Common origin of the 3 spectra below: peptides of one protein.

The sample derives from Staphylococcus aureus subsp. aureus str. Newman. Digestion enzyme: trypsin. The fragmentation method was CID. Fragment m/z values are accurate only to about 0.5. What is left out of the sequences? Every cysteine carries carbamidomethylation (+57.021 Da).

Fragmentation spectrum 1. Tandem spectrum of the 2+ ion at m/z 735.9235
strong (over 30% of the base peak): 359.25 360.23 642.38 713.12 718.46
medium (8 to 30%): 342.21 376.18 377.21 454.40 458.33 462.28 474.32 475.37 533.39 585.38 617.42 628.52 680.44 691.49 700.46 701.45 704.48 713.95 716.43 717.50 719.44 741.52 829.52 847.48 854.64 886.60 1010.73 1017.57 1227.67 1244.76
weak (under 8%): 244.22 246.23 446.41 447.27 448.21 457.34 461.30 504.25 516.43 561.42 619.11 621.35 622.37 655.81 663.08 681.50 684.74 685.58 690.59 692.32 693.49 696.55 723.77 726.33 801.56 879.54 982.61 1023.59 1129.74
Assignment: LIDFQIVGMPLPK
Match confidence: 0.99
Runners-up: nothing close
Ions assigned:
244.22 y2+
342.21 b3+
454.40 y4+
461.30 a4+
585.38 y5+
617.42 b5+
642.38 y6+
741.52 y7+
801.56 a7+
829.52 b7+
854.64 y8+
886.60 b8+
982.61 y9+
1017.57 b9+
1129.74 y10+
1227.67 b11+
1244.76 y11+

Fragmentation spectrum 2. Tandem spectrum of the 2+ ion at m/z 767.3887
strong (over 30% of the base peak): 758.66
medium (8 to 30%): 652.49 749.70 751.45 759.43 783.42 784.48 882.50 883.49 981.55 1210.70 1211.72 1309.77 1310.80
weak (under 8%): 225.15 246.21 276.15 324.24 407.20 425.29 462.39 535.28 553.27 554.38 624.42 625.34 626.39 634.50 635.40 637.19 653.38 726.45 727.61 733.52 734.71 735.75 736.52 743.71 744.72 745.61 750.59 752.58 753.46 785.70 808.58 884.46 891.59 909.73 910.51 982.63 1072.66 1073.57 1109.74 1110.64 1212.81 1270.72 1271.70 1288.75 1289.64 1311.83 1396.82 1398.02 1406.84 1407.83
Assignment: HSVTQVVGTYSEAR
Match confidence: 0.99
Runners-up: nothing close
Ions assigned:
225.15 b2+
246.21 y2+
324.24 b3+
407.20 b4-H2O+
425.29 b4+
462.39 y4+
535.28 b5-H2O+
553.27 b5+
554.38 b5+ 13C
625.34 y5+
626.39 y5+ 13C
634.50 b6-H2O+
652.49 b6+
653.38 b6+ 13C
726.45 y6+
727.61 y6+ 13C
733.52 b7-H2O+
751.45 b7+
752.58 b7+ 13C
758.66 precursor-H2O++
783.42 y7+
784.48 y7+ 13C
808.58 b8+
882.50 y8+
883.49 y8+ 13C
981.55 y9+
982.63 y9+ 13C
1072.66 b10+
1073.57 b10+ 13C
1109.74 y10+
1210.70 y11+
1211.72 y11+ 13C
1270.72 b12-H2O+
1271.70 b12-NH3+
1288.75 b12+
1289.64 b12+ 13C
1309.77 y12+
1310.80 y12+ 13C
1396.82 y13+

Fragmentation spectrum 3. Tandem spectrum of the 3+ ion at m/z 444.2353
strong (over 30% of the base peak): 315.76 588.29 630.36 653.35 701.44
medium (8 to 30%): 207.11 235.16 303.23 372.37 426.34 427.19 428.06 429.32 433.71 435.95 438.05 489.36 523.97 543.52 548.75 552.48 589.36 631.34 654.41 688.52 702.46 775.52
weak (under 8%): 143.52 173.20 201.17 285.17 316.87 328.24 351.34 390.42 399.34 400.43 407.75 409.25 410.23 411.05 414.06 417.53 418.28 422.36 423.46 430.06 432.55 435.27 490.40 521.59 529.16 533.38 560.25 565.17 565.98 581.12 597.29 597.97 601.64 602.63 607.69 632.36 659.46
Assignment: HFGFVIPDDKR
Match confidence: 0.99
Runners-up: nothing close
Ions assigned:
285.17 b2+
303.23 y2+
315.76 y5++
351.34 b6++
372.37 y6++
489.36 b4+
523.97 y9++
533.38 y4+
588.29 b5+
589.36 b5+ 13C
630.36 y5+
631.34 y5+ 13C
701.44 b6+
702.46 b6+ 13C

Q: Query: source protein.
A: Ribonuclease R (rnr, A0A0H3KBL1).

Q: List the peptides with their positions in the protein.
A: HSVTQVVGTYSEAR (138-151), HFGFVIPDDKR (152-162), LIDFQIVGMPLPK (705-717).

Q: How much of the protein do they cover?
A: 38/790 residues (5%).